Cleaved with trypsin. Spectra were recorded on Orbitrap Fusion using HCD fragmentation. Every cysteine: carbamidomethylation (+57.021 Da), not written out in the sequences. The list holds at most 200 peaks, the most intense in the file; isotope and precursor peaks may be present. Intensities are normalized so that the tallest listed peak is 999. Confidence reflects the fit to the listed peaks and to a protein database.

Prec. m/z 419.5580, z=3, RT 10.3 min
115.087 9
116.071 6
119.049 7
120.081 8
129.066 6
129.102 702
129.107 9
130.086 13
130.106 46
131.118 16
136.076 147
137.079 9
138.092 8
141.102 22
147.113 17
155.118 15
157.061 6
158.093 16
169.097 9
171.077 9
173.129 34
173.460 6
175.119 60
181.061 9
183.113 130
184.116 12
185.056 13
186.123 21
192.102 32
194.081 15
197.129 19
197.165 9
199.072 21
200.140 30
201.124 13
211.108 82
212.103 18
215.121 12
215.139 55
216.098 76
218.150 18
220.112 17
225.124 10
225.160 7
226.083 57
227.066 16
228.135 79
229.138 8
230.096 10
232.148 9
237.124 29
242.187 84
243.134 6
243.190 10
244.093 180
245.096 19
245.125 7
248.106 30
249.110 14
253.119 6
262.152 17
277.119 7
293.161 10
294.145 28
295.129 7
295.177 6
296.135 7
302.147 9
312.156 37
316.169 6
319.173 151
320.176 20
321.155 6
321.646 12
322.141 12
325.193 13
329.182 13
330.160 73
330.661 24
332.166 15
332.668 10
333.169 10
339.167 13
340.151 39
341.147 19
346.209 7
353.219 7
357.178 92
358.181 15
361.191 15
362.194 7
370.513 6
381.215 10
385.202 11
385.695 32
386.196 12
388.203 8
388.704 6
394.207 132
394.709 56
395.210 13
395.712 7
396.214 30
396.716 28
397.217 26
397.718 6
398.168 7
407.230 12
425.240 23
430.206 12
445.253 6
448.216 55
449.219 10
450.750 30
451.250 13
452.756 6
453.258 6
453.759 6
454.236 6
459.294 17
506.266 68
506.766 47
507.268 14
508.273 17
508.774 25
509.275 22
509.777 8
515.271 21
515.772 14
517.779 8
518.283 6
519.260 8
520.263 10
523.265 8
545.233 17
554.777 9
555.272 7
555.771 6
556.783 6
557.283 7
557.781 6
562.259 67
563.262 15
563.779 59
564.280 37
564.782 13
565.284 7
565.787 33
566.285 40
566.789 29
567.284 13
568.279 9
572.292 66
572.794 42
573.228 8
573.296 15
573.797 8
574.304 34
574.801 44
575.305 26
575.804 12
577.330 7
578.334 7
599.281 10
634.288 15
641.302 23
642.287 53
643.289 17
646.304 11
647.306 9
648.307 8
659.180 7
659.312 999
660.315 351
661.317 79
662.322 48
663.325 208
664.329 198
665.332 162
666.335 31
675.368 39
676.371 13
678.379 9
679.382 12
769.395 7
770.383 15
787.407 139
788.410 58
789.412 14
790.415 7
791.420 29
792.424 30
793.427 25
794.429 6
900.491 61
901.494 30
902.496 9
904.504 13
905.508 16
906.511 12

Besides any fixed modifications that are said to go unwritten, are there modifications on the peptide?
No, nothing to report.

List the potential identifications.
LNELKPNEGSR (0.99)

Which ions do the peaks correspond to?
158.093  y1-NH3
175.119  y1
200.140  a2
211.108  b2-NH3
212.103  PN internal
215.139  EL-CO internal
216.098  y4-NH3 2+
225.124  EL-H2O internal
226.083  NE-H2O internal
228.135  b2
229.138  b2 M+1
242.187  LK internal
243.134  EL internal
243.190  LK internal M+1
244.093  NE internal
245.096  NE internal M+1
245.125  y2-NH3
262.152  y2
302.147  y3-NH3
319.173  y3
320.176  y3 M+1
321.155  y6-H2O 2+
321.646  y6-NH3 2+
329.182  a3
330.160  y6 2+
330.661  y6 2+ M+1
339.167  b3-H2O
340.151  b3-NH3
341.147  PNE internal
357.178  b3
358.181  b3 M+1
385.202  y7-H2O 2+
385.695  y7-NH3 2+
386.196  y7-NH3 2+ M+1
394.207  y7 2+
394.709  y7 2+ M+1
395.210  y7 2+ M+2
395.712  y7 2+ M+3
398.168  PNEG internal
430.206  y4-H2O
448.216  y4
449.219  y4 M+1
450.750  y8 2+
451.250  y8 2+ M+1
506.266  y9-H2O 2+
506.766  y9-H2O 2+ M+1
507.268  y9-H2O 2+ M+2
515.271  y9 2+
515.772  y9 2+ M+1
545.233  y5-NH3
562.259  y5
563.262  y5 M+1
563.779  y10-NH3 2+
564.280  y10-NH3 2+ M+1
564.782  y10-NH3 2+ M+2
565.284  y10-NH3 2+ M+3
572.292  y10 2+
572.794  y10 2+ M+1
573.296  y10 2+ M+2
573.797  y10 2+ M+3
641.302  y6-H2O
642.287  y6-NH3
643.289  y6-NH3 M+1
659.312  y6
660.315  y6 M+1
661.317  y6 M+2
662.322  y6 M+3
678.379  b6-NH3
769.395  y7-H2O
770.383  y7-NH3
787.407  y7
788.410  y7 M+1
789.412  y7 M+2
790.415  y7 M+3
792.424  b7-NH3
793.427  b7-NH3 M+1
794.429  b7-NH3 M+2
900.491  y8
901.494  y8 M+1
902.496  y8 M+2